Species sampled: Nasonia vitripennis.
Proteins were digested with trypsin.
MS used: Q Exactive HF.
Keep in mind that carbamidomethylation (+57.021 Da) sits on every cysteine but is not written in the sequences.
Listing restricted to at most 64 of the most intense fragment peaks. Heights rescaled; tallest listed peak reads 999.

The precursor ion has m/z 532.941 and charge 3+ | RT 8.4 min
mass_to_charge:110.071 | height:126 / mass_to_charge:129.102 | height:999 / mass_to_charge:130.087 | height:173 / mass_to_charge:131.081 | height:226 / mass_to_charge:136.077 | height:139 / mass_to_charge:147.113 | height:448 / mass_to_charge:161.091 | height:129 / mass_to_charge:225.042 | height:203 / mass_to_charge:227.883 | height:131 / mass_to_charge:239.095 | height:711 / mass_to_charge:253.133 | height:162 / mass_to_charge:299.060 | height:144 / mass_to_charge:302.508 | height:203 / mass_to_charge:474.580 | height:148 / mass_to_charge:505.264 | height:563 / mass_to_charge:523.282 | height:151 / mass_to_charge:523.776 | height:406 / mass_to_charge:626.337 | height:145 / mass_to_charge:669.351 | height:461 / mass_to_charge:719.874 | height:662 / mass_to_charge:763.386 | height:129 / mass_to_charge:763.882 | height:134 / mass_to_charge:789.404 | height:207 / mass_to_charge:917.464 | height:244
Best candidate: ASTSQIRPNHPSSSK (strong, 90%)
Modifications: none; Calculated monoisotopic mass: 1595.8016 Da; Explained intensity: 60%; Cleavages seen: 6 of 14
Identified fragments: 129.10 is y1-H2O | 719.87 is y13++ | 505.26 is y5 | 669.35 is y12++ | 147.11 is y1 | 131.08 is a2 | 130.09 is y1-NH3 | 253.13 is y5++ | 763.88 is y14++ M+1 | 161.09 is y3++ | 763.39 is y14++ | 110.07 is immonium H